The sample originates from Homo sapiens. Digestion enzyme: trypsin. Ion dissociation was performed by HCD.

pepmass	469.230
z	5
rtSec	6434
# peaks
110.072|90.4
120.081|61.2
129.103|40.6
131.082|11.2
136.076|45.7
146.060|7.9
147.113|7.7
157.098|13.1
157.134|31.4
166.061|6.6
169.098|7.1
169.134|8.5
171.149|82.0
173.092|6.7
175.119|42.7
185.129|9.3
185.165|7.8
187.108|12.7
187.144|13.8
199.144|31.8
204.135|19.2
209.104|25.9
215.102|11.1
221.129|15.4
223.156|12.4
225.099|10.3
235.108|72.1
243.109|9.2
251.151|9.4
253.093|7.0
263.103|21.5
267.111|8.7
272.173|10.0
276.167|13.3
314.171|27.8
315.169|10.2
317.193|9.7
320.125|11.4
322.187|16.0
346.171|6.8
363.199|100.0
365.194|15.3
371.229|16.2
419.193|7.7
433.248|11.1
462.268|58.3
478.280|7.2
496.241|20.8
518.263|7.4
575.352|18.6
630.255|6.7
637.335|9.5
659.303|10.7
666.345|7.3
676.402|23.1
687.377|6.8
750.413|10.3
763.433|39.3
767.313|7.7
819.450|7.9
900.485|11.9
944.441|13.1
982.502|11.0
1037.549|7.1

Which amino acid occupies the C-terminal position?
R, that is, arginine.

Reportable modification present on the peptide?
No.

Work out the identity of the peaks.
175.119 y1 | 276.167 y2 | 363.199 y3 | 462.268 y4 | 575.352 y5 | 676.402 y6 | 763.433 y7 | 900.485 y8 | 1037.549 y9 | 199.144 b2 | 314.171 b3 | 518.263 b5 | 346.171 y3-NH3 | 171.149 a2 | 169.098 int. VS-H2O | 173.092 int. AT | 187.108 int. VS | 215.102 int. VD | 225.099 int. HS | 235.108 int. DF-CO | 253.093 int. DH | 263.103 int. DF | 267.111 int. HE | 320.125 int. DFG | 419.193 int. VDFG | 110.072 imm. H | 120.081 imm. F

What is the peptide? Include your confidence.
VVDFGSATFDHEHHSTIVSTR, almost certain, 99%

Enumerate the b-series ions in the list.
b2, b3 and b5.

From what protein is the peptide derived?
Dual specificity protein kinase CLK2 (CLK2, P49760), residues 325 to 345.

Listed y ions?
y1, y2, y3, y4, y5, y6, y7, y8 and y9.

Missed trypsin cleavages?
No missed cleavages.